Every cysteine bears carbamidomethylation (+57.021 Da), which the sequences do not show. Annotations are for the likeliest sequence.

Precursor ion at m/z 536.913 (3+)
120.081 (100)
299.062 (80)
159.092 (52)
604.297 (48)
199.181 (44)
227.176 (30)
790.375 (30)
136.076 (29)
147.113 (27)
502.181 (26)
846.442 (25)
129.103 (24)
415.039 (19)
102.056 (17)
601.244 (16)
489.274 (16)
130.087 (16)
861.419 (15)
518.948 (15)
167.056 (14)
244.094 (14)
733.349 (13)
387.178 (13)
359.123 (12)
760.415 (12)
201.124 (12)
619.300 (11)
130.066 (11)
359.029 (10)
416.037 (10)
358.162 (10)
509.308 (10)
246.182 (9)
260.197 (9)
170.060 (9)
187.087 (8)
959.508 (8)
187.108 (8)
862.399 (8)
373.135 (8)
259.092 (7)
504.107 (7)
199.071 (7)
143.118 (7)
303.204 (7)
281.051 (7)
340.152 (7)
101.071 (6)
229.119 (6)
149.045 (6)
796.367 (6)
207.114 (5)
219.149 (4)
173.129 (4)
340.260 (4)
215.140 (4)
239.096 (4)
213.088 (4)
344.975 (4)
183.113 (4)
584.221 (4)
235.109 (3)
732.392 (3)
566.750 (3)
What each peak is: {"y1+": 147.113, "y2+": 246.182, "y4+": 489.274, "y5+": 604.297, "y6+": 790.375, "y7+": 861.419, "b2+": 244.094, "b3+": 373.135, "b4+": 502.181, "b5+": 601.244, "y1-H2O+": 129.103, "y1-NH3+": 130.087, "y6-NH3++": 387.178, "b5-NH3+": 584.221, "int. EV-CO": 201.124, "int. EV": 229.119, "int. EE": 259.092, "int. EEV-H2O": 340.152, "int. EEV": 358.162, "int. N(deam)NE": 359.123, "immonium E": 102.056, "immonium F": 120.081, "immonium W": 159.092}
Rank 1: NEEEVFAWN(deam)NEVK, high, 95%
Mods: deamidation on N9; Elemental formula: C71H101N17O26; Theoretical neutral mass: 1607.7104 Da; Matched intensity: 50%; Backbone bonds with an ion: 10 of 12; Taxon: Homo sapiens

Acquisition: The sample is from Homo sapiens. Conditions of this sample: material: colorectal tissue, microdissected cells (FFPE); clinical group: adenoma. Proteolytic enzyme: trypsin. Acquired with HCD fragmentation.